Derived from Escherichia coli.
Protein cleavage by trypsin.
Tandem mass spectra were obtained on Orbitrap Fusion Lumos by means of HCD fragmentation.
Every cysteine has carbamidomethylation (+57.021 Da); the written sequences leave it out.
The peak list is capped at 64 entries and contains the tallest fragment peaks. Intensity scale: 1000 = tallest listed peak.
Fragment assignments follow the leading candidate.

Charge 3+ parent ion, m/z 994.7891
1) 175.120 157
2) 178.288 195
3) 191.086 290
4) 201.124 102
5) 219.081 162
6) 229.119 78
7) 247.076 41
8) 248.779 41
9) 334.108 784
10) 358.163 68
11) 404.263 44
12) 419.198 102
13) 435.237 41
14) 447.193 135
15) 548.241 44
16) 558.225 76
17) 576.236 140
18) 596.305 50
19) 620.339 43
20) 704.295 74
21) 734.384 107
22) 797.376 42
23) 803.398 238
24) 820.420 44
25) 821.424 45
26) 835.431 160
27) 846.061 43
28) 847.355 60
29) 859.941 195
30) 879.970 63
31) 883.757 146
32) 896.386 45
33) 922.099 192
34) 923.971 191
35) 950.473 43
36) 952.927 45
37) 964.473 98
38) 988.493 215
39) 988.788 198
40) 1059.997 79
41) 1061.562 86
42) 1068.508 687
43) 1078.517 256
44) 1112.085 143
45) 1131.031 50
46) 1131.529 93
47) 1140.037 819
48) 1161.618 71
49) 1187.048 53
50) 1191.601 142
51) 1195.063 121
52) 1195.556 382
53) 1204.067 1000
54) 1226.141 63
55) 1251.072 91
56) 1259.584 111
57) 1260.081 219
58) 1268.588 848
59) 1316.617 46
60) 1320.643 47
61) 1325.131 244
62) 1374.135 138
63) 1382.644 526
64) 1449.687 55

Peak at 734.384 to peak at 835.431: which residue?
The gap equals 101.047 and corresponds to threonine (T), which has a residue mass of 101.048.

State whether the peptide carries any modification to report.
Yes, specifically methylation on E7.

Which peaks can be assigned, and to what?
175.120 y1 +R
404.263 y3 +TK
620.339 y5 +SE
734.384 y6 +N
835.431 y7 +T
964.473 y8 +E
1078.517 y9 +N
1191.601 y10 +L
596.305 y10++
1320.643 y11 +E
1449.687 y12 +E
803.398 y13++ +R
859.941 y14++ +L
923.971 y15++ +Q
988.493 y16++ +E
1068.508 y17++ +C
1140.037 y18++ +E[Methyl]
1204.067 y19++ +Q
1268.588 y20++ +E
1325.131 y21++ +L
883.757 y21+++
1382.644 y22++ +D
922.099 y22+++
219.081 b2 +SM
334.108 b3 +D
447.193 b4 +L
576.236 b5 +E
704.295 b6 +Q
847.355 b7 +E[Methyl]
896.386 b14++
952.927 b15++ +L
1059.997 y17-NH3++
1131.031 y18-H2O++
1131.529 y18-NH3++
1195.063 y19-H2O++
1195.556 y19-NH3++
1259.584 y20-H2O++
1260.081 y20-NH3++
1316.617 y21-NH3++
1374.135 y22-NH3++
558.225 b5-H2O
191.086 a2
419.198 a4
548.241 a5
988.788 precursor-H2O+++
201.124 internal-DL-CO
229.119 internal-DL
247.076 internal-MD
358.163 internal-DLE

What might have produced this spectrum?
{"SMDLEQE[Methyl]CEQLREELNETNSETKR": "90%"}